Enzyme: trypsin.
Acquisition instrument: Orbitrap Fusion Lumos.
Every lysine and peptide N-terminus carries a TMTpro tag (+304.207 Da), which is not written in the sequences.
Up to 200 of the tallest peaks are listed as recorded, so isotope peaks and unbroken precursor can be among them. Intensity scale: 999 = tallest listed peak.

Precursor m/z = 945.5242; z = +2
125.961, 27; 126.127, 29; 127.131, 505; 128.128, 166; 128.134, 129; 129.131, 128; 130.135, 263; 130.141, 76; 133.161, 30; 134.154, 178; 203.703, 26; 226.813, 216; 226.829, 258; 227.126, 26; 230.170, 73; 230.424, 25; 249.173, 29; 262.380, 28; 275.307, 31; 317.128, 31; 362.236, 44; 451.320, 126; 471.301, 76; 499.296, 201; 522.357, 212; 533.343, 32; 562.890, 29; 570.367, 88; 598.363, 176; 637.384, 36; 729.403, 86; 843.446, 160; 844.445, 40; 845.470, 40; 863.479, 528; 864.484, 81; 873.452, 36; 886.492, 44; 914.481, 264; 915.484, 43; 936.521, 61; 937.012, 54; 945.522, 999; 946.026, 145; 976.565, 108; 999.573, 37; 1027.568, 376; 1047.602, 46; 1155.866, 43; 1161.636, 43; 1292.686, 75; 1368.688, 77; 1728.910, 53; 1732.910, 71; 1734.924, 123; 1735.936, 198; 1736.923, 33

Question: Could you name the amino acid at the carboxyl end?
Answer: That is lysine (K).

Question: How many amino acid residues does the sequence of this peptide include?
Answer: It contains 12 residues.

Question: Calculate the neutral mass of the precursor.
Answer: Evaluating 2 × (m/z − 1.00728) gives 1889.034 Da.

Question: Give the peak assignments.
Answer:
451.320,y1+ +K
522.357,y2+ +A
637.384,y3+ +D
863.479,y5+ +PE
976.565,y6+ +L
1047.602,y7+ +A
1161.636,y8+ +N
1292.686,y9+ +M
362.236,b1+ +G
499.296,b2+ +H
598.363,b3+ +V
729.403,b4+ +M
843.446,b5+ +N
914.481,b6+ +A
1027.568,b7+ +L
1368.688,b10+ +PED
845.470,y5-H2O+
471.301,a2+
570.367,a3+
886.492,a6+
999.573,a7+
936.521,prec-H2O++
945.522,prec++
317.128,int MNA
126.127,reporter
127.131,reporter
128.128,reporter
128.134,reporter
129.131,reporter
130.135,reporter
130.141,reporter
134.154,reporter
844.445,b5+ 13C
864.484,y5+ 13C
915.484,b6+ 13C
946.026,prec++ 13C

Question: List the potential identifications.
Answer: GHVMNALPEDAK
Confidence: near certain
Not ruled out: -

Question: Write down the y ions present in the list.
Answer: y1, y2, y3, y5, y6, y7, y8 and y9.

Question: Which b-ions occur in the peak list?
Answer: b1, b2, b3, b4, b5, b6, b7 and b10.